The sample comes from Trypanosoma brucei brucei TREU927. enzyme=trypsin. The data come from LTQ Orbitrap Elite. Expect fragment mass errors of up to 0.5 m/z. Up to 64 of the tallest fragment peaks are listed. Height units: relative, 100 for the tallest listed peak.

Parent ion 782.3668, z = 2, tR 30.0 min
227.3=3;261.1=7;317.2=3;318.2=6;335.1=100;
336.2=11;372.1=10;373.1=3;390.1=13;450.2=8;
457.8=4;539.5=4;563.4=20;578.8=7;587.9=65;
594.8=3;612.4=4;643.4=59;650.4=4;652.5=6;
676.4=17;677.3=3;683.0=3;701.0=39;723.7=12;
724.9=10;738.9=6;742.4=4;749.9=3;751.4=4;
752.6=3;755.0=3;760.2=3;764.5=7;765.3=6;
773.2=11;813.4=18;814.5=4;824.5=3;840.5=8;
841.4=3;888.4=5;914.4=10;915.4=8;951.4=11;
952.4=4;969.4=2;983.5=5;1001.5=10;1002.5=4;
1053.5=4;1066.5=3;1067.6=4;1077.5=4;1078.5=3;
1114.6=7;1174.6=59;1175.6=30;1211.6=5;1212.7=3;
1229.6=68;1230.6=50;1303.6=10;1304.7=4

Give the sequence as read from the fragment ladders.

Charge 2+ and m/z 782.3668 put the neutral mass of the precursor at 1562.719 Da.

Starting from water plus a proton (19.018), the y series reads from the C-terminus:
y2 335.1: +316.1 = a gap that may be C(+57.02) + R (this step gives no order)
y3 450.2: +115.1 = D
y4 563.4: +113.2 = L/I
y5 676.4: +113.0 = L/I
y6 813.4: +137.0 = H
y7 914.4: +101.0 = T
y8 1077.5: +163.1 = Y
y9 1174.6: +97.1 = P
y10 1303.6: +129.0 = E
Mass difference, last y ion to MH+: 260.1 = a gap that may be E + M, or F + L/I, or L/I + M(+15.99), or P + Y (this step gives no order)

b ladder from the N-terminus, baseline proton = 1.007:
b2 261.1: +260.1 = a gap that may be E + M, or F + L/I, or L/I + M(+15.99), or P + Y (this step gives no order)
b3 390.1: +129.0 = E
b5 650.4: +260.3 = a gap that may be E + M, or F + L/I, or L/I + M(+15.99), or P + Y (this step gives no order)
b6 751.4: +101.0 = T
b7 888.4: +137.0 = H
b8 1001.5: +113.1 = L/I
b9 1114.6: +113.1 = L/I
b10 1229.6: +115.0 = D
The last b ion falls 316.1 short of MH+ minus water, which corresponds to a gap that may be C(+57.02) + R (this step gives no order)

Combined: {260.1}EPYTHLLD{316.1}. These steps give only the mass of each gap. I and L are not distinguished.

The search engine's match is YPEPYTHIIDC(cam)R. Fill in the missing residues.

260.1: YP, 260.116 by calculation
316.1: C(cam)R, 316.132 by calculation
Peptide mass: 1562.719 Da (calculated).

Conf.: near certain, 99%
Peak identities:
- 335.1: y2
- 450.2: y3
- 563.4: y4
- 676.4: y5
- 813.4: y6
- 914.4: y7
- 457.8: y7^2+
- 1077.5: y8
- 539.5: y8^2+
- 1174.6: y9
- 587.9: y9^2+
- 1303.6: y10
- 652.5: y10^2+
- 701.0: y11^2+
- 261.1: b2
- 390.1: b3
- 650.4: b5
- 751.4: b6
- 888.4: b7
- 1001.5: b8
- 1114.6: b9
- 1229.6: b10
- 317.2: y2-H2O
- 318.2: y2-NH3
- 643.4: y10-H2O^2+
- 372.1: b3-H2O
- 983.5: b8-H2O
- 1211.6: b10-H2O
- 773.2: p-H2O^2+
- 677.3: y5 isotope
- 814.5: y6 isotope
- 1002.5: b8 isotope
- 1078.5: y8 isotope
- 1175.6: y9 isotope
- 1212.7: b10-H2O isotope
- 1230.6: b10 isotope
- 1304.7: y10 isotope